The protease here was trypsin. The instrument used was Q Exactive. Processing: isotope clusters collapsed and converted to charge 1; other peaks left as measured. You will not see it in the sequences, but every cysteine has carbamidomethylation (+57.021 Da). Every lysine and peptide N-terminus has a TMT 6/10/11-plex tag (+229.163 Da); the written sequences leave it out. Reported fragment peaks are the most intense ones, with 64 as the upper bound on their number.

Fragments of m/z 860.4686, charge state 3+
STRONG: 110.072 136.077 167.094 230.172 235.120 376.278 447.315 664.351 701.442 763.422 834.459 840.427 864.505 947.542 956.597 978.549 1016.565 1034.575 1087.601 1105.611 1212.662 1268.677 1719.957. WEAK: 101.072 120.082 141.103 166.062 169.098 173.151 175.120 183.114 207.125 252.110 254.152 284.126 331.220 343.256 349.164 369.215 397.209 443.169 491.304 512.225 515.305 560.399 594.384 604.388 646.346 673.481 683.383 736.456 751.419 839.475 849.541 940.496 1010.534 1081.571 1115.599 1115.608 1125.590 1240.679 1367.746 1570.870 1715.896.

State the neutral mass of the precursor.
Computed: 2578.384 Da. Method: (m/z − 1.00728) × 3.

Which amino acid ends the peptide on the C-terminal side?
Lysine, written K.

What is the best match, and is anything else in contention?
TFGEVALSAYVPHNYPLDK, 99%

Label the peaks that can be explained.
376.28 → y1
491.30 → y2
604.39 → y3
701.44 → y4
864.51 → y5
978.55 → y6
1115.61 → y7
1212.66 → y8
331.22 → b1
664.35 → b4
763.42 → b5
834.46 → b6
947.54 → b7
1034.58 → b8
1105.61 → b9
1268.68 → b10
1367.75 → b11
1715.90 → b14
646.35 → b4-H2O
1016.57 → b8-H2O
1087.60 → b9-H2O
1240.68 → a10
207.13 → int. PH-CO
235.12 → int. PH
252.11 → int. HN
349.16 → int. PHN
512.23 → int. PHNY
110.07 → H immonium
120.08 → F immonium
136.08 → Y immonium
230.17 → cleaved tag

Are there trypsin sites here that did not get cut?
None.

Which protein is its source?
Aerobic-type carbon monoxide dehydrogenase homolog, large subunit (coxL1, Q0KEI3), residues 603 to 621.

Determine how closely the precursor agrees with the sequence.
The m/z calculates to 860.4685, so the error is +0.1 ppm.